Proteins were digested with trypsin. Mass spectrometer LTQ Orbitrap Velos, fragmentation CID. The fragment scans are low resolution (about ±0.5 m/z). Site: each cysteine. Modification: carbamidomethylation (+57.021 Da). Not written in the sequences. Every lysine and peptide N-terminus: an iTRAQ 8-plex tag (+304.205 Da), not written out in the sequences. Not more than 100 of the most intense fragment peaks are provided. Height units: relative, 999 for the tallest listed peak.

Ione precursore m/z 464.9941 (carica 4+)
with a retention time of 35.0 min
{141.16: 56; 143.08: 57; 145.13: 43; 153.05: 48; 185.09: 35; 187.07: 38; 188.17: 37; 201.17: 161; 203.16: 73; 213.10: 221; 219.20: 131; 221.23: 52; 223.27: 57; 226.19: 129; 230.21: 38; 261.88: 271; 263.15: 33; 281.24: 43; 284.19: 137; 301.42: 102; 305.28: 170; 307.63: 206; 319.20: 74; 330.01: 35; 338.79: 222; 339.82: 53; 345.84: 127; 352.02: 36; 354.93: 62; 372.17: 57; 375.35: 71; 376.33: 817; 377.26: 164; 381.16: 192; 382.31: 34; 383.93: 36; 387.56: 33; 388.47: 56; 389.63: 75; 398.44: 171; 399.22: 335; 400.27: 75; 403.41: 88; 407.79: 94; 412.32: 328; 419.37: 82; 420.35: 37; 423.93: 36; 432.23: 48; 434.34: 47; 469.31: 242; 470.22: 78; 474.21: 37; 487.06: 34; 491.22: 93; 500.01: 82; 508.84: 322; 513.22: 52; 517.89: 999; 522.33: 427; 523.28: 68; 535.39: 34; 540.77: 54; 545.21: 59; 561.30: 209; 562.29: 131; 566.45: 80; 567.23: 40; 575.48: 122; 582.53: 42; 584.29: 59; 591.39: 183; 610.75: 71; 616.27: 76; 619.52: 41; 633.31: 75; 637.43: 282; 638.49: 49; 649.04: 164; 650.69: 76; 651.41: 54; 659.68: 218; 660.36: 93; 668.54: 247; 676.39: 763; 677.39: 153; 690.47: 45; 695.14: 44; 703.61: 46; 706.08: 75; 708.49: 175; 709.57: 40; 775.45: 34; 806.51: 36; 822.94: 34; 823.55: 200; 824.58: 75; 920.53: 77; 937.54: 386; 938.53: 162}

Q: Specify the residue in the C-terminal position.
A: K, that is, lysine.

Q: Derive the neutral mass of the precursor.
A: Computed: 1855.947 Da. Method: (m/z − 1.00728) × 4.

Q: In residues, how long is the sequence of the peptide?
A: It contains 12 residues.

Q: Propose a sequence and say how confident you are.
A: AANDFNPDADAK
ID confidence: 99%

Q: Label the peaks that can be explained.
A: 226.19 (y1++) | 261.88 (y2++) | 376.33 (b1+) | 377.26 (b1+ isotope) | 412.32 (y5++ or b5++) | 419.37 (a2+) | 434.34 (y1-NH3+) | 469.31 (b6++) | 508.84 (b7-H2O++ or y7-H2O++) | 517.89 (y7++ or b7++) | 522.33 (y2+) | 523.28 (y2+ isotope) | 561.30 (b3+) | 575.48 (b8++) | 591.39 (y8++) | 637.43 (y3+) | 638.49 (y3+ isotope) | 649.04 (y9++) | 668.54 (b10++) | 676.39 (b4+) | 677.39 (b4+ isotope) | 690.47 (y4-H2O+) | 708.49 (y4+) | 709.57 (y4+ isotope) | 823.55 (y5+) | 824.58 (y5+ isotope) | 937.54 (b6+) | 938.53 (b6+ isotope)

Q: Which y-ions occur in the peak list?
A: y1, y2, y3, y4, y5, y8 and y9.

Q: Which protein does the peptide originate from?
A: Annexin A6 (Anxa6, P48037, Rattus norvegicus), residues 359 to 370; number of other genes with the same peptide: 1.

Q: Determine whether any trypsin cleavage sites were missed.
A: None present.